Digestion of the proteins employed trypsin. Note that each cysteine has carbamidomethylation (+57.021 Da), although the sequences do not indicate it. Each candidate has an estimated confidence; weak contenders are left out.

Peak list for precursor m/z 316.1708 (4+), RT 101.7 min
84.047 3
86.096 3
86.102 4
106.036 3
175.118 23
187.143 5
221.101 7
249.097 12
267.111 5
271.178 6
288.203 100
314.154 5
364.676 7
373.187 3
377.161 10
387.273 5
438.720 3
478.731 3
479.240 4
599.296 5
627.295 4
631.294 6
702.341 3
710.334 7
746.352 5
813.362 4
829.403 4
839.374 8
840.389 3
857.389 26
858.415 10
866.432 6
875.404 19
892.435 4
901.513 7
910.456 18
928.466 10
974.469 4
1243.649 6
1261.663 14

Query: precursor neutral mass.
Mass (neutral) 1260.654 Da, computed as (m/z − 1.00728) × 4.

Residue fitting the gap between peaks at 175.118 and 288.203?
Observed 113.085, residue mass 113.084, matched to leucine or isoleucine (L/I).

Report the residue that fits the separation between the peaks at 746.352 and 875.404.
Between the peaks lies a gap of 129.052, matching glutamate (E), for which the residue mass is 129.043.

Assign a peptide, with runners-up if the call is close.
EHQIHTEVLR
Match probability: 0.99

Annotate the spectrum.
86.096 immonium L/I | 175.118 y1 | 249.097 b2-H2O | 267.111 b2 | 271.178 y2-NH3 | 288.203 y2 | 314.154 b5-H2O^2 | 364.676 b6-H2O^2 | 377.161 b3-H2O | 387.273 y3 | 478.731 b8-H2O^2 | 627.295 b5-H2O | 746.352 b6 | 857.389 b7-H2O | 875.404 b7 | 974.469 b8 | 1261.663 p